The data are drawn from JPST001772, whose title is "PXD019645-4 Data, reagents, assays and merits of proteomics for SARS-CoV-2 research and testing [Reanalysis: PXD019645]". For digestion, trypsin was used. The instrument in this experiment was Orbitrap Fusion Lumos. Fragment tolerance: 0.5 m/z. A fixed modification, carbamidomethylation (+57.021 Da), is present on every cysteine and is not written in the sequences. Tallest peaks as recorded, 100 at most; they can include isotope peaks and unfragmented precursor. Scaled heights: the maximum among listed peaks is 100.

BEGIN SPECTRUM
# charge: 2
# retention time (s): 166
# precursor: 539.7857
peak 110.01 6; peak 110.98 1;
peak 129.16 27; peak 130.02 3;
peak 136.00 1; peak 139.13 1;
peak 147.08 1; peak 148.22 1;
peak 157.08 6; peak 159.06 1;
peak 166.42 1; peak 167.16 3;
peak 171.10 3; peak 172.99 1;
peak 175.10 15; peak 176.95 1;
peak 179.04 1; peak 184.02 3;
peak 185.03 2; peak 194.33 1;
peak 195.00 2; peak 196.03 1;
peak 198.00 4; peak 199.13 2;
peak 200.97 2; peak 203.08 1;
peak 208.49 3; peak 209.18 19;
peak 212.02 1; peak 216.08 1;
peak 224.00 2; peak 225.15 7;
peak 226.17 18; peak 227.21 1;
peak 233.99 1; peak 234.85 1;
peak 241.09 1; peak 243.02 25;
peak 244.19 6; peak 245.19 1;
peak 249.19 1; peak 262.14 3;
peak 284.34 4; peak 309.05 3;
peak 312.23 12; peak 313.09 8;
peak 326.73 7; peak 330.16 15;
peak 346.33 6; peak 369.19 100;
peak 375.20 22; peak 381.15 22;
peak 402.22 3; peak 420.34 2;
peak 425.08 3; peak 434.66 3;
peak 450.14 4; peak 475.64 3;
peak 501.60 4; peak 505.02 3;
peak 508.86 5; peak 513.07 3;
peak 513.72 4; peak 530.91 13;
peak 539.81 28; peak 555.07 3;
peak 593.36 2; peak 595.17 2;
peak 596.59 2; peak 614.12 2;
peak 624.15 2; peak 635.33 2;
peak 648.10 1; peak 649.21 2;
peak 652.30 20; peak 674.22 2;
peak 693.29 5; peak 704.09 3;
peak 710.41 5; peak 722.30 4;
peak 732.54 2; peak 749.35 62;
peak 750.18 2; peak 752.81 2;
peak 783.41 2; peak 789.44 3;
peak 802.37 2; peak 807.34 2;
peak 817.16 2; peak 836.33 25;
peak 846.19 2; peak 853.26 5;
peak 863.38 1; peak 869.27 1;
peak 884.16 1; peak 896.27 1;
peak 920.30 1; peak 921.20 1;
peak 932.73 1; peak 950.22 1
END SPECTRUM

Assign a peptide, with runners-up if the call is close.
- NKSPPADPPR (99%)

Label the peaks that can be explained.
y1 +R (175.10), y3 +PP (369.19), y6 +PAD (652.30), y6++ (326.73), y7 +P (749.35), y7++ (375.20), y8 +S (836.33), b2 +NK (243.02), b3 +S (330.16), b7 (710.41), y1-H2O (157.08), b2-H2O (225.15), b2-NH3 (226.17), b3-H2O (312.23), b7-NH3 (693.29), b8-H2O (789.44), p-H2O++ (530.91), y7 13C (750.18)

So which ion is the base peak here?
Identity of m/z 369.19: y3 - the last 3 residues (PPR), charge 1+.